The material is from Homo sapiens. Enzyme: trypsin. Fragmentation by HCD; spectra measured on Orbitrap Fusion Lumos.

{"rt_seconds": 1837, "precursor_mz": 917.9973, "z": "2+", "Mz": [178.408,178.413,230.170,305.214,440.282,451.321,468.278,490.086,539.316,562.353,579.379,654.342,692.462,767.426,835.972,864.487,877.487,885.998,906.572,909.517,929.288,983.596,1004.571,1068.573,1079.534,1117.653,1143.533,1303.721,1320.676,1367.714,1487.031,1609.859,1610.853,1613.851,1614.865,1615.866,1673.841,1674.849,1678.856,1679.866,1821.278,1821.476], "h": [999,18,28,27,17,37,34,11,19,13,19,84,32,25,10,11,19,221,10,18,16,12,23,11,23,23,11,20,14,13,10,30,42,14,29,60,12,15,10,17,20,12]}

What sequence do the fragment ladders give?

Since the precursor at m/z 917.9973 has charge 2+, its neutral mass is 1833.980 Da.

Reading from the C-terminal end, the y series starts at water plus a proton (19.018):
y1 451.321: +432.303 = K(+304.21)
y2 579.379: +128.058 = Q
y3 692.462: +113.083 = L/I
y ion 1068.573: +376.111 = a gap, not read here
y ion 1367.714: +299.141 = a gap, not read here
Taking the last y ion from MH+ leaves 467.27 = Y with the terminal +304.21

Reading the b ions from the N-terminus, with a proton (1.007) as the start:
b1 468.278: +467.271 = Y with the terminal +304.21
b2 539.316: +71.038 = A
b3 654.342: +115.026 = D
b4 767.426: +113.084 = L/I
b ion 1143.533: +376.107 = a gap, not read here
Whole peptide (MH+, less water) minus the last b ion: 673.44 = a gap, not read here

These steps get as far as (tmtpro)-YADL[376.107 Da]LQK(tmtpro), leaving the gaps open. L is written for L/I.

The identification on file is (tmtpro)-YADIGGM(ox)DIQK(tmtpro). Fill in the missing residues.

GGM(ox)D weighs 376.105, for the gap of 376.107.
Peptide mass: 1833.979 Da (calculated).

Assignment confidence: secure, 99%
Ions assigned:
tag ion	305.214
a1	440.282
y1	451.321
b1	468.278
b2	539.316
y2-NH3	562.353
y2	579.379
b3	654.342
y3	692.462
b4	767.426
parent-CH4SO^2	885.998
y7-CH4SO	1004.571
y7	1068.573
b8-CH4SO	1079.534
y8-CH4SO	1117.653
b8	1143.533
y10-CH4SO	1303.721
b10-CH4SO	1320.676
y10	1367.714